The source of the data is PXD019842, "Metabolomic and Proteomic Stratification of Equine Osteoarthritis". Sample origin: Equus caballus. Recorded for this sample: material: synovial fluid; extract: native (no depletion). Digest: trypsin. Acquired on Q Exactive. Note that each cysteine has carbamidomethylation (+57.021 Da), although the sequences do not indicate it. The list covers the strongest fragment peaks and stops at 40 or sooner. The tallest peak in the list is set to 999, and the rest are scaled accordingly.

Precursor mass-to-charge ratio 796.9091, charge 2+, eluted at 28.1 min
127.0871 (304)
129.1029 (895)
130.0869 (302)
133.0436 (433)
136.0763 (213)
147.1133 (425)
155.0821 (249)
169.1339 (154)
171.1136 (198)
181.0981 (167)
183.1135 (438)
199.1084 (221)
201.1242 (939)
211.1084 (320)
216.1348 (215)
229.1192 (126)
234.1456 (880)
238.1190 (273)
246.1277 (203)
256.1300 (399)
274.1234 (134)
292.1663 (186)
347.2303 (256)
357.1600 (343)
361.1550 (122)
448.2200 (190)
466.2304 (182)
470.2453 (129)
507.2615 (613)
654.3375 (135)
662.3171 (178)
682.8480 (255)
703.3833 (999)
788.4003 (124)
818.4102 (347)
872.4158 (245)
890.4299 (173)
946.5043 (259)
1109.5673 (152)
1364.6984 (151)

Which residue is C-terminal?
That is lysine (K).

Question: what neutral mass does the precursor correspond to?
By the relation M = (m/z − 1.00728) × 2, M is 1591.804 Da.

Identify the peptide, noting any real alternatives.
EVGPTYKDPVCLSK (near certain, 99%)

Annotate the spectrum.
147.1133 y1, 234.1456 y2, 347.2303 y3, 507.2615 y4, 703.3833 y6, 818.4102 y7, 946.5043 y8, 1109.5673 y9, 654.3375 y11^2+, 1364.6984 y12, 682.8480 y12^2+, 229.1192 b2, 890.4299 b8, 129.1029 y1-H2O, 130.0869 y1-NH3, 216.1348 y2-H2O, 211.1084 b2-H2O, 466.2304 b5-H2O, 872.4158 b8-H2O, 201.1242 a2, 127.0871 int(GP-CO), 155.0821 int(GP), 171.1136 int(PT-CO), 181.0981 int(PT-H2O), 199.1084 int(PT), 238.1190 int(GPT-H2O), 246.1277 int(CL-CO), 256.1300 int(GPT), 274.1234 int(CL), 292.1663 int(YK), 357.1600 int(PVC), 361.1550 int(CLS), 470.2453 int(PVCL), 133.0436 imm. C(cam), 136.0763 imm. Y